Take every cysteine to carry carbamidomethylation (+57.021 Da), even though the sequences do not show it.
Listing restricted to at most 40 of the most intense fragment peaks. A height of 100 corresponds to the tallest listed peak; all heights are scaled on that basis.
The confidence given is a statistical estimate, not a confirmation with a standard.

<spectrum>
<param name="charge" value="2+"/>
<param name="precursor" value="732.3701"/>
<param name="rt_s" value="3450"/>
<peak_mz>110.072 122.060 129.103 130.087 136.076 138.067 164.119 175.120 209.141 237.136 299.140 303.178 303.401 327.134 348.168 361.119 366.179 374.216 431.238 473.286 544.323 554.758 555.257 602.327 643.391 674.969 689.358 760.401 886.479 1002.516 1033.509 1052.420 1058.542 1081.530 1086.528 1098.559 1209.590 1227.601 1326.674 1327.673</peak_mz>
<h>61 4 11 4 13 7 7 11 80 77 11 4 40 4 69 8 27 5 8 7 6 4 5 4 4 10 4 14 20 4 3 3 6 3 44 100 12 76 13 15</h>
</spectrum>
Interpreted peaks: y1 +R at 175.120 | y2 +Q at 303.178 | y3 +Q at 431.238 | y4 +I at 544.323 | y5 +V at 643.391 | y7 +NE at 886.479 | y9 +PD at 1098.559 | y10 +E at 1227.601 | y11 +V at 1326.674 | b2 +HV at 237.136 | b3 +E at 366.179 | b9 at 1033.509 | y9-NH3 at 1081.530 | y10-H2O at 1209.590 | b3-H2O at 348.168 | a2 at 209.141 | internal PDN at 327.134 | imm H at 110.072 | y11 iso1 at 1327.673
Candidates:
  HVEPDNEVIQQR, probability 99%
Chemical formula: C61H98N20O22 | Calculated mass: 1462.7165 Da | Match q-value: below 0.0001 | Order taken from the database: P4-D5, N6-E7

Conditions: Source organism: Drosophila melanogaster. The protease here was trypsin. Fragmentation method: HCD.